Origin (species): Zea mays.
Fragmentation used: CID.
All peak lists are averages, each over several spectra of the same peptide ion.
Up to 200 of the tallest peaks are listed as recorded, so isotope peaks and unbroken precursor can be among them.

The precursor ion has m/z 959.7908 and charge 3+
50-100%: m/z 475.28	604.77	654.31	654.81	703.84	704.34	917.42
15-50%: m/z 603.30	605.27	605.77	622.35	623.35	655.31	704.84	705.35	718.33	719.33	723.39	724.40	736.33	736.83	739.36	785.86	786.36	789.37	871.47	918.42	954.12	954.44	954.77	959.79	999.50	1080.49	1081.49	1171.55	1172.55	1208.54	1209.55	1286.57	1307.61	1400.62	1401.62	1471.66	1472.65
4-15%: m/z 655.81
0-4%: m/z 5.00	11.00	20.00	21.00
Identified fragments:
mz,ion
475.28,y4+
622.35,y5+
723.39,y6+
999.50,y8+
1171.55,y10+
1286.57,y11+
1400.62,y12+
1471.66,y13+
736.33,y13++
785.86,y14++
603.30,b5+
718.33,b6+
789.37,b7+
917.42,b8+
1080.49,b9+
1208.54,b10+
1307.61,b11+
959.79,parent+++
623.35,y5+ iso1
719.33,b6+ iso1
724.40,y6+ iso1
736.83,y13++ iso1
786.36,y14++ iso1
918.42,b8+ iso1
1081.49,b9+ iso1
1172.55,y10+ iso1
1209.55,b10+ iso1
1401.62,y12+ iso1
1472.65,y13+ iso1
Proposed sequence: LIDNFDAQYQVVANDGDEFTFLTNK
How sure: 99%
PTMs: none; Chemical formula: C129H189N31O44; Monoisotopic mass: 2876.3505 Da; Explained intensity: 57%